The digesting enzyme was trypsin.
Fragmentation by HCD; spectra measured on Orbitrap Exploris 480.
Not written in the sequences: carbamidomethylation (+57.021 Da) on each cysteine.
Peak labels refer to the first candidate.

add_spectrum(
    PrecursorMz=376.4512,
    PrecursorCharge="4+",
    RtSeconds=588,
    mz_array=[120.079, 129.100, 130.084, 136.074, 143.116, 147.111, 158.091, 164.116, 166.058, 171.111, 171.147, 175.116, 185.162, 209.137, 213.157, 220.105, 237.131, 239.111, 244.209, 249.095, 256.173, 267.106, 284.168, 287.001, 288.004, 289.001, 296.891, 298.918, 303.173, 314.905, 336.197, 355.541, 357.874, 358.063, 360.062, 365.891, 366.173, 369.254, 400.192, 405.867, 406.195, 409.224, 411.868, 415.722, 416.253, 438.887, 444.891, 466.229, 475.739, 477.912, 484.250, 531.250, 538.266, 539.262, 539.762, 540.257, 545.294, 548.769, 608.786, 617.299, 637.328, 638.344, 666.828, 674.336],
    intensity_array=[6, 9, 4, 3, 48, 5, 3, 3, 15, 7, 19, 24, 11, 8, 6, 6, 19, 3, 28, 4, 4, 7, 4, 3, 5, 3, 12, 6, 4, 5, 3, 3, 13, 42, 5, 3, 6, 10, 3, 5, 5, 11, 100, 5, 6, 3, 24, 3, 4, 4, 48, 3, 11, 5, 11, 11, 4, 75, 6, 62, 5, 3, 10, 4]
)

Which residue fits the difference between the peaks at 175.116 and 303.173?
A gap of 128.057 fits glutamine (Q), residue mass 128.059.

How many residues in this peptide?
The peptide has 12 residues.

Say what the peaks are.
143.12,a2
158.09,y1-NH3
171.11,b2
175.12,y1
209.14,internal VH-CO
237.13,internal VH
239.11,internal HE-CO
249.10,internal HE-H2O
267.11,internal HE
303.17,y2
336.20,internal VVH
366.17,internal VHE
411.87,y9^3+
415.72,y6^2+
416.25,y3
444.89,y10^3+
475.74,y7-NH3^2+
477.91,y11^3+
484.25,y7^2+
539.76,y8-H2O^2+
540.26,y8-NH3^2+
545.29,y4
548.77,y8^2+
608.79,y9-NH3^2+
617.30,y9^2+
666.83,y10^2+
674.34,y5

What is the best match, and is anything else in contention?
{"AVVHEHREELQR": "very high"}